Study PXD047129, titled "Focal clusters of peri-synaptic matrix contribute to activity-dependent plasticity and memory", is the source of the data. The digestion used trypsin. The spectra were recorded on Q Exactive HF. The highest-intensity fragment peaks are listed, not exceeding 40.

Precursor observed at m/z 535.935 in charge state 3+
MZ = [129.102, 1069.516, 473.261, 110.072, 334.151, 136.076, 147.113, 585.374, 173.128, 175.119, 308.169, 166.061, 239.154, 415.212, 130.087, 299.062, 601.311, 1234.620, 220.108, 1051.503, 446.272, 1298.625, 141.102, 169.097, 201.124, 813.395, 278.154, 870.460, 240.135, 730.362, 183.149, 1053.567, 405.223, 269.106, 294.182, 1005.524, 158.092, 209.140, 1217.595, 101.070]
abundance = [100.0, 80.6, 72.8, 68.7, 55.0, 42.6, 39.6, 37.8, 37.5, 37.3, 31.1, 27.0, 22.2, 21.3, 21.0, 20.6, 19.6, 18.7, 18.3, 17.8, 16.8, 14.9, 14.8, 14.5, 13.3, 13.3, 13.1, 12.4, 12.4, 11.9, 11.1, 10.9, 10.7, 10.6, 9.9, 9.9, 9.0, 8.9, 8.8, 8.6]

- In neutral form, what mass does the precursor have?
  Neutral mass = 3 × (m/z − 1.00728) = 1604.783 Da.

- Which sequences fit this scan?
  VHAPPINM(+15.99)ESVHMK (firm)

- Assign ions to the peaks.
  - 110.072: imm. H
- 129.102: y1-H2O
- 130.087: y1-NH3
- 147.113: y1
- 209.140: a2
- 278.154: y2
- 308.169: b3
- 405.223: b4
- 415.212: y3
- 601.311: y5
- 730.362: y6
- 813.395: y7-CH4SO
- 1234.620: y11-CH4SO
- 1298.625: y11

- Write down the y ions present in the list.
  y1, y2, y3, y5, y6 and y11.